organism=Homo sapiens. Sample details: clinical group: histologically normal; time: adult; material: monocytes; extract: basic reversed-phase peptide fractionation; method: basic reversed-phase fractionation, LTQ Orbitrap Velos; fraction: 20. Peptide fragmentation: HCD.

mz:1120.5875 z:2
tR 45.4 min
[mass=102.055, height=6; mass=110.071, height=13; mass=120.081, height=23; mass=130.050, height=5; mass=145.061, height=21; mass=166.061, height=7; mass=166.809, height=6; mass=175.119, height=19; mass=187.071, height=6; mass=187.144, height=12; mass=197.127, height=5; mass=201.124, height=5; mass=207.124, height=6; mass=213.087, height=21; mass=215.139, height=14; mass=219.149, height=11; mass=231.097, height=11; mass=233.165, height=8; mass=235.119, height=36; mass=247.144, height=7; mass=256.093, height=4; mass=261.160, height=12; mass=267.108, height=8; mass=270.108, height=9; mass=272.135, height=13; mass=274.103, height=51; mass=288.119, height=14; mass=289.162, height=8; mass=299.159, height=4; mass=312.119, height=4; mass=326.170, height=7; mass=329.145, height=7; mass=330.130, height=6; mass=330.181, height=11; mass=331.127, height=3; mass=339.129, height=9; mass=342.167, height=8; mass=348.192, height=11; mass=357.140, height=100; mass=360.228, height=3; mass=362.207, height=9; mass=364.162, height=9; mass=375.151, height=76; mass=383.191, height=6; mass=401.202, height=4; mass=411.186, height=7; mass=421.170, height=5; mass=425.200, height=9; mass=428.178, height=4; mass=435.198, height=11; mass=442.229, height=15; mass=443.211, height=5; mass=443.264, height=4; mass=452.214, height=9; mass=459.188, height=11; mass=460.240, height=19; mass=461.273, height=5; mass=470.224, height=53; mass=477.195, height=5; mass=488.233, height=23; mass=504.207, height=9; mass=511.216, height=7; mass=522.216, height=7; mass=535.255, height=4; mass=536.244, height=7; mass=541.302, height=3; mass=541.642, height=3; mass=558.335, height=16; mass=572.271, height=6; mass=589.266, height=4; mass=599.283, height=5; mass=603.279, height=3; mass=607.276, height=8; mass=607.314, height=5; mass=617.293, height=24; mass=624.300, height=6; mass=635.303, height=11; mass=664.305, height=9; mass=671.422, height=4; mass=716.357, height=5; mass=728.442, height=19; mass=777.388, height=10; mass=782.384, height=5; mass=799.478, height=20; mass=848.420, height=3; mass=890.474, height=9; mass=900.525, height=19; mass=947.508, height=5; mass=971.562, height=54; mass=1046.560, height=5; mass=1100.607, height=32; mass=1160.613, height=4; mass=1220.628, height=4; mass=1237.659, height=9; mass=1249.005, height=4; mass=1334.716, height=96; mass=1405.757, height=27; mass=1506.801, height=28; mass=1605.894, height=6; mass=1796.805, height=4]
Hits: {"SGETIFVTAPHEATAGIIGVNR": "confident, 99%"}
Modifications: none
Monoisotopic mass: 2239.1597 Da
Mass error: +0.3 ppm
Share of listed intensity explained: 79%
Bond coverage: 18 of 21
Protein: Clathrin heavy chain 1 (CLTC, Q00610)
Species: Homo sapiens
Precursor neutral mass: 2239.160 Da
Peak annotations:
imm. E: 102.055
imm. H: 110.071
imm. F: 120.081
b2+: 145.061
y1+: 175.119
internal GE: 187.071
internal TI-CO: 187.144
internal TI-H2O: 197.127
internal VT: 201.124
internal PH-CO: 207.124
internal ET-H2O: 213.087
internal TI: 215.139
internal FV-CO: 219.149
internal ET: 231.097
internal IF-CO: 233.165
internal PH: 235.119
internal FV: 247.144
b3-H2O+: 256.093
internal IF: 261.160
internal HE: 267.108
internal GET-H2O: 270.108
y2-NH3+: 272.135
b3+: 274.103
internal GET: 288.119
y2+: 289.162
internal FVT-H2O: 330.181
internal FVT: 348.192
b4-H2O+: 357.140
internal IFV: 360.228
internal TIF: 362.207
internal PHE: 364.162
b4+: 375.151
internal GETI: 401.202
internal APHE: 435.198
a5+: 460.240
internal TIFV: 461.273
b5-H2O+: 470.224
b5+: 488.233
internal PHEAT: 536.244
y5+: 558.335
b6-H2O+: 617.293
b6+: 635.303
y6+: 671.422
b7-H2O+: 716.357
y7+: 728.442
y8+: 799.478
y9+: 900.525
y10+: 971.562
y11+: 1100.607
y12-NH3+: 1220.628
y12+: 1237.659
y13+: 1334.716
y14+: 1405.757
y15+: 1506.801